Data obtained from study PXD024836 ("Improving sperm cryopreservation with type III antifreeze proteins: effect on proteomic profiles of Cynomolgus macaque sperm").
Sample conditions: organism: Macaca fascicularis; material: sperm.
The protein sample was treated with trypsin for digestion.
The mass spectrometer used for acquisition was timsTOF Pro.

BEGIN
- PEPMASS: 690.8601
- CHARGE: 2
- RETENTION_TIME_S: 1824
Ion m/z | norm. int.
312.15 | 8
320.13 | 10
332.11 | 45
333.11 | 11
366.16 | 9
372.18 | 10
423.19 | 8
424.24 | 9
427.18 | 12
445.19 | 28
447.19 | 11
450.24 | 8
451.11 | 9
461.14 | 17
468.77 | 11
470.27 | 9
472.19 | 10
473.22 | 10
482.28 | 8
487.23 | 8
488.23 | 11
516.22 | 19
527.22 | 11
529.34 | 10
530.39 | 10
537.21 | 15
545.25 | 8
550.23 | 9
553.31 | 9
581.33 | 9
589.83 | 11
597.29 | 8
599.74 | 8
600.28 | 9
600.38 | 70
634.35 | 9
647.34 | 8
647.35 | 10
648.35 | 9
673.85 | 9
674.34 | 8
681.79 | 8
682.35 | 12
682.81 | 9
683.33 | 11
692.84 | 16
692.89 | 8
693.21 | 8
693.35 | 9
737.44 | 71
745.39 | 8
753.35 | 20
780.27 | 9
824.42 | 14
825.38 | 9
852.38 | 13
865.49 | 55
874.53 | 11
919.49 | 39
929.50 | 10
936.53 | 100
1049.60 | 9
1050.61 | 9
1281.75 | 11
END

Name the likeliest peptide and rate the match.
SDEIAQHALQLR (99%)

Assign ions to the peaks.
y4+ = 529.34, y5+ = 600.38, y6+ = 737.44, y7+ = 865.49, y8+ = 936.53, y8++ = 468.77, y9+ = 1049.60, y10++ = 589.83, y11++ = 647.35, b3+ = 332.11, b4+ = 445.19, b5+ = 516.22, b8+ = 852.38, y8-NH3+ = 919.49, y10-NH3++ = 581.33, b4-H2O+ = 427.18, a5+ = 488.23, precursor-NH3++ = 682.35, int IAQH = 450.24

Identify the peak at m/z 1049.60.
The ion at m/z 1049.60 is y9+, corresponding to the last 9 residues (IAQHALQLR), charge 1+.

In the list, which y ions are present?
y4, y5, y6, y7, y8, y9, y10 and y11.

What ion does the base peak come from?
You are looking at y8+ at m/z 936.53, which corresponds to the last 8 residues (AQHALQLR), charge 1+.